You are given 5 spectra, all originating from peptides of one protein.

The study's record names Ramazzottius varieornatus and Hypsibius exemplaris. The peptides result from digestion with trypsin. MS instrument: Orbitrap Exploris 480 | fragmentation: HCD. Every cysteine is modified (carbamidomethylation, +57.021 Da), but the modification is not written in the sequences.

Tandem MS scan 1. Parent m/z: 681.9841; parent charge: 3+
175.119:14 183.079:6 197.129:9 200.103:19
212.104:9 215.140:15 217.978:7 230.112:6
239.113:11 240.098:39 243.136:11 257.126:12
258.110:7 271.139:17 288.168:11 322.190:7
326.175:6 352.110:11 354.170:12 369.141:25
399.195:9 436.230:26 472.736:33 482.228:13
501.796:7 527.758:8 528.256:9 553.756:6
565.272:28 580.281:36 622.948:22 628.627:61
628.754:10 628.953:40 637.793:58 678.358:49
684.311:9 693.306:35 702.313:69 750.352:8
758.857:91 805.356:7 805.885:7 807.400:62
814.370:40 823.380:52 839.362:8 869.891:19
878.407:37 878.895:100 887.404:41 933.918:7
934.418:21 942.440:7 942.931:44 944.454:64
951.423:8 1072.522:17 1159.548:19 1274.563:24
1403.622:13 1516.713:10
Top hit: AAQQELEDSQHELENFR [very high]
Labelled peaks:
175.119:14(y1) 183.079:6(unassigned) 197.129:9(unassigned) 200.103:19(internal-AQ)
212.104:9(unassigned) 215.140:15(internal-EL-CO) 217.978:7(unassigned) 230.112:6(internal-QE-CO)
239.113:11(unassigned) 240.098:39(internal-QE-H2O) 243.136:11(internal-EL) 257.126:12(internal-QQ)
258.110:7(internal-QE) 271.139:17(b3) 288.168:11(unassigned) 322.190:7(y2)
326.175:6(unassigned) 352.110:11(unassigned) 354.170:12(unassigned) 369.141:25(unassigned)
399.195:9(b4) 436.230:26(y3) 472.736:33(y7^2+) 482.228:13(unassigned)
501.796:7(unassigned) 527.758:8(y8-H2O^2+) 528.256:9(y8-NH3^2+) 553.756:6(unassigned)
565.272:28(y4) 580.281:36(y9^2+) 622.948:22(unassigned) 628.627:61(unassigned)
628.754:10(unassigned) 628.953:40(unassigned) 637.793:58(y10^2+) 678.358:49(y5)
684.311:9(unassigned) 693.306:35(y11-H2O^2+) 702.313:69(y11^2+) 750.352:8(y12-NH3^2+)
758.857:91(y12^2+) 805.356:7(unassigned) 805.885:7(unassigned) 807.400:62(y6)
814.370:40(y13-H2O^2+) 823.380:52(y13^2+) 839.362:8(unassigned) 869.891:19(unassigned)
878.407:37(y14-H2O^2+) 878.895:100(y14-NH3^2+) 887.404:41(y14^2+) 933.918:7(unassigned)
934.418:21(unassigned) 942.440:7(y15-H2O^2+) 942.931:44(y15-NH3^2+) 944.454:64(y7)
951.423:8(y15^2+) 1072.522:17(y8) 1159.548:19(y9) 1274.563:24(y10)
1403.622:13(y11) 1516.713:10(y12)

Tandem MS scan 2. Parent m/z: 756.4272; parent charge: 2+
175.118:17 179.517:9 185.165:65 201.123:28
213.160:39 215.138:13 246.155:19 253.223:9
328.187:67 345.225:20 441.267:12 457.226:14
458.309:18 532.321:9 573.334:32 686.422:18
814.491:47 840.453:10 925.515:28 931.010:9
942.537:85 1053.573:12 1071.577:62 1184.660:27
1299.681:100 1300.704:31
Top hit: IVDLEQQLDLVAR [very high]
Labelled peaks:
175.118:17(y1) 179.517:9(unassigned) 185.165:65(a2) 201.123:28(unassigned)
213.160:39(b2) 215.138:13(unassigned) 246.155:19(y2) 253.223:9(unassigned)
328.187:67(b3) 345.225:20(y3) 441.267:12(b4) 457.226:14(internal-VDLE)
458.309:18(y4) 532.321:9(unassigned) 573.334:32(y5) 686.422:18(y6)
814.491:47(unassigned) 840.453:10(unassigned) 925.515:28(y8-NH3) 931.010:9(unassigned)
942.537:85(y8) 1053.573:12(y9-H2O) 1071.577:62(y9) 1184.660:27(y10)
1299.681:100(y11) 1300.704:31(unassigned)

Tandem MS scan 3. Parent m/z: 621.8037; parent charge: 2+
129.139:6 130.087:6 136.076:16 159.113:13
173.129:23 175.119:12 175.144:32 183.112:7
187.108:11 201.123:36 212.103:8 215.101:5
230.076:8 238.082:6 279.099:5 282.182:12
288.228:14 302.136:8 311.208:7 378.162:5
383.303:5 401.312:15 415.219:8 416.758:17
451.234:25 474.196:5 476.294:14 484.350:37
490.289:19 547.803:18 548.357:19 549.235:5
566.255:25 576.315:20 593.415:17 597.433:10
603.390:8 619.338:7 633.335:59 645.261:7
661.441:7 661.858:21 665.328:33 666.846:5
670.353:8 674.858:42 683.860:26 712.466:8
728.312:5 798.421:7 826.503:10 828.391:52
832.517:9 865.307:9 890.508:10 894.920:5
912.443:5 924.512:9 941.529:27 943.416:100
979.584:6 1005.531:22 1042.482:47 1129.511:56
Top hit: LSVDYVDFER [very high]
Labelled peaks:
129.139:6(unassigned) 130.087:6(unassigned) 136.076:16(imm Y) 159.113:13(internal-SV-CO)
173.129:23(a2) 175.119:12(y1) 175.144:32(unassigned) 183.112:7(b2-H2O)
187.108:11(internal-SV) 201.123:36(b2) 212.103:8(unassigned) 215.101:5(internal-VD)
230.076:8(unassigned) 238.082:6(unassigned) 279.099:5(internal-DY) 282.182:12(b3-H2O)
288.228:14(unassigned) 302.136:8(internal-SVD) 311.208:7(unassigned) 378.162:5(unassigned)
383.303:5(unassigned) 401.312:15(unassigned) 415.219:8(b4) 416.758:17(unassigned)
451.234:25(y3) 474.196:5(unassigned) 476.294:14(unassigned) 484.350:37(unassigned)
490.289:19(unassigned) 547.803:18(unassigned) 548.357:19(unassigned) 549.235:5(y4-NH3)
566.255:25(y4) 576.315:20(unassigned) 593.415:17(unassigned) 597.433:10(unassigned)
603.390:8(unassigned) 619.338:7(unassigned) 633.335:59(unassigned) 645.261:7(unassigned)
661.441:7(unassigned) 661.858:21(unassigned) 665.328:33(y5) 666.846:5(unassigned)
670.353:8(unassigned) 674.858:42(unassigned) 683.860:26(unassigned) 712.466:8(unassigned)
728.312:5(unassigned) 798.421:7(unassigned) 826.503:10(unassigned) 828.391:52(y6)
832.517:9(unassigned) 865.307:9(unassigned) 890.508:10(unassigned) 894.920:5(unassigned)
912.443:5(unassigned) 924.512:9(unassigned) 941.529:27(unassigned) 943.416:100(y7)
979.584:6(unassigned) 1005.531:22(unassigned) 1042.482:47(y8) 1129.511:56(y9)

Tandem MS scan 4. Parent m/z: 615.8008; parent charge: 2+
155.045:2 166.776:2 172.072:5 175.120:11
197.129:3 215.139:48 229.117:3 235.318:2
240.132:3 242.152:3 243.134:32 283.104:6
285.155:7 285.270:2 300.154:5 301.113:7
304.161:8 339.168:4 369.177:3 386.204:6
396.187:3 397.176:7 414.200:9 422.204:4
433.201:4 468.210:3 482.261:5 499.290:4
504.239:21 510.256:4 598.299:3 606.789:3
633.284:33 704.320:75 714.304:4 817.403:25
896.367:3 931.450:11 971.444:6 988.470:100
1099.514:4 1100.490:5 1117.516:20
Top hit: LEGNLAEAEER [very high]
Labelled peaks:
155.045:2(unassigned) 166.776:2(unassigned) 172.072:5(internal-GN) 175.120:11(y1)
197.129:3(unassigned) 215.139:48(a2) 229.117:3(unassigned) 235.318:2(unassigned)
240.132:3(unassigned) 242.152:3(unassigned) 243.134:32(b2) 283.104:6(internal-EGN-H2O)
285.155:7(internal-GNL) 285.270:2(unassigned) 300.154:5(b3) 301.113:7(internal-EGN)
304.161:8(y2) 339.168:4(unassigned) 369.177:3(unassigned) 386.204:6(a4)
396.187:3(b4-H2O) 397.176:7(b4-NH3) 414.200:9(b4) 422.204:4(unassigned)
433.201:4(y3) 468.210:3(unassigned) 482.261:5(unassigned) 499.290:4(unassigned)
504.239:21(y4) 510.256:4(b5-NH3) 598.299:3(unassigned) 606.789:3(p-H2O^2+)
633.284:33(y5) 704.320:75(y6) 714.304:4(unassigned) 817.403:25(y7)
896.367:3(unassigned) 931.450:11(y8) 971.444:6(y9-NH3) 988.470:100(y9)
1099.514:4(y10-H2O) 1100.490:5(y10-NH3) 1117.516:20(y10)

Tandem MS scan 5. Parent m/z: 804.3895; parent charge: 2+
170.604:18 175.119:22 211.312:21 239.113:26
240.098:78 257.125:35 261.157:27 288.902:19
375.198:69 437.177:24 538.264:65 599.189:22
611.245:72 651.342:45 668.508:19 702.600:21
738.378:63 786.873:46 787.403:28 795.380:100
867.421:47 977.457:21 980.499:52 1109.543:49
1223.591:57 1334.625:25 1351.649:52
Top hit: QQQNELESLYNNK [very high]
Labelled peaks:
170.604:18(unassigned) 175.119:22(unassigned) 211.312:21(unassigned) 239.113:26(b2-H2O)
240.098:78(b2-NH3) 257.125:35(b2) 261.157:27(y2) 288.902:19(unassigned)
375.198:69(y3) 437.177:24(unassigned) 538.264:65(y4) 599.189:22(unassigned)
611.245:72(b5-NH3) 651.342:45(y5) 668.508:19(unassigned) 702.600:21(unassigned)
738.378:63(y6) 786.873:46(unassigned) 787.403:28(unassigned) 795.380:100(p-H2O^2+)
867.421:47(y7) 977.457:21(unassigned) 980.499:52(y8) 1109.543:49(y9)
1223.591:57(y10) 1334.625:25(y11-NH3) 1351.649:52(y11)

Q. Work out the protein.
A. Myosin motor domain-containing protein (RvY_13550-1, A0A1D1VTG9, Ramazzottius varieornatus).